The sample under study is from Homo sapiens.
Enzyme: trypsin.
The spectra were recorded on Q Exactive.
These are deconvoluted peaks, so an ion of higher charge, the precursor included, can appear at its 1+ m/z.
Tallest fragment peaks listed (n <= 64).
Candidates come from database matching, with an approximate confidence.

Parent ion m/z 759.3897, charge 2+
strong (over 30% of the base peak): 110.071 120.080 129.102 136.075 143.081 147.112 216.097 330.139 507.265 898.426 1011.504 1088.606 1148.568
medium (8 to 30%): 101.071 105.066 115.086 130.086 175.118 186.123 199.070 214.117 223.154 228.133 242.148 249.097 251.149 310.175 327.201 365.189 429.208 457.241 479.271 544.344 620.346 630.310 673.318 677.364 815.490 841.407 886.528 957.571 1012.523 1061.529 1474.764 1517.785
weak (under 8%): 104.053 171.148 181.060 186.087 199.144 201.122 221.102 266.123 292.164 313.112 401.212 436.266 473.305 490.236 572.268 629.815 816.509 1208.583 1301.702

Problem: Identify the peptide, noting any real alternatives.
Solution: {"[+43.0058]-VVQHLGPATDFYK": "very likely, 85%"}

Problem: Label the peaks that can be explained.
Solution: 101.071 immonium Q, 110.071 immonium H, 115.086 a1, 120.080 immonium F, 129.102 y1-H2O, 130.086 y1-NH3, 136.075 immonium Y, 143.081 b1, 147.112 y1, 223.154 internal HL-CO, 228.133 internal VQ, 242.148 b2, 251.149 internal HL, 266.123 internal QH, 292.164 y2-H2O, 310.175 y2, 365.189 internal VQH, 457.241 y3, 479.271 a4, 490.236 b4-NH3, 507.265 b4, 572.268 y4, 620.346 b5, 629.815 y11-H2O++, 630.310 y11-NH3++, 673.318 y5, 677.364 b6, 841.407 y7, 898.426 y8, 1011.504 y9, 1061.529 b10, 1148.568 y10

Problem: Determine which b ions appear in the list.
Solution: b1, b2, b4, b5, b6 and b10.

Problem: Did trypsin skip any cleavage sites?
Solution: The peptide contains none.